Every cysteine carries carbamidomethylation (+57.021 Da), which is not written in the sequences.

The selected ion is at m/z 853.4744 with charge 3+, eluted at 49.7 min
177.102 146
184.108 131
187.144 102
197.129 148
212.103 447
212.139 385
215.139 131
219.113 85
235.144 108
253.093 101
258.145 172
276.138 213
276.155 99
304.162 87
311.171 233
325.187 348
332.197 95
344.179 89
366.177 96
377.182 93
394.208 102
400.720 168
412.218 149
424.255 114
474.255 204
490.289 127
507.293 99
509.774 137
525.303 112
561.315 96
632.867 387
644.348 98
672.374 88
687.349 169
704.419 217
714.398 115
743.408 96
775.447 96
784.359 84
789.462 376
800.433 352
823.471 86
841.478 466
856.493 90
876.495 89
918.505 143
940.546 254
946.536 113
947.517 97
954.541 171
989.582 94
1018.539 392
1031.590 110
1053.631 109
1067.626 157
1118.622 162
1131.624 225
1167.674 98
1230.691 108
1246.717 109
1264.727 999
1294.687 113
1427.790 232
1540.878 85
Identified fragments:
- y2, 276.155
- y4, 490.289
- y6, 704.419
- y7, 841.478
- y8, 940.546
- y9, 1053.631
- y10, 1167.674
- y11, 1264.727
- y11^2, 632.867
- y12, 1427.790
- y12^2, 714.398
- y13, 1540.878
- b2, 276.138
- b6, 687.349
- b6^2, 344.179
- b7, 800.433
- b7^2, 400.720
- b8^2, 474.255
- b9, 1018.539
- b9^2, 509.774
- b10, 1131.624
- b11, 1294.687
- y2-H2O, 258.145
- y7-H2O, 823.471
- y11-H2O, 1246.717
- b2-CH4SO, 212.139
- b9-CH4SO, 954.541
- b10-CH4SO, 1067.626
- b11-CH4SO, 1230.691
- internal PN-CO, 184.108
- internal TL-CO, 187.144
- internal PV, 197.129
- internal PN, 212.103
- internal TL, 215.139
- internal FA, 219.113
- internal PVN, 311.171
- internal PNL, 325.187
- internal LFA, 332.197
- internal PVNT, 412.218
- internal PNLV, 424.255
- internal PVNTL, 525.303
- internal PNLVH, 561.315
- internal PVNTLF, 672.374
Candidates:
1. KM[Oxidation]PVNTLFALYPNLVHTLTLEK: 99%
PTMs: oxidation on M2 | Formula: C119H192N28O32S | Precursor error: +1.4 ppm | Explained intensity: 78% | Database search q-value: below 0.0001 | Protein: Immunogenic protein (VSAL_I1229, B6EJP9) | Location: 99-120 | Taxon: Aliivibrio salmonicida | Measured neutral mass: 2557.401 Da
Probable second peptide in the scan: HDIPTGYYSNFTEIEPALAYVR [z=3] - b2 253.093, b3 366.177, b7 784.359, y7 789.462, y8 918.505, y9 1031.590

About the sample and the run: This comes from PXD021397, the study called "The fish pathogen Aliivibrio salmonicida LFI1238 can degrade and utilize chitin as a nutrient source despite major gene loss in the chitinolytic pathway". Sample origin: Aliivibrio salmonicida LFI1238. Proteins were digested with trypsin. Fragment spectra were generated by HCD and measured on Q Exactive.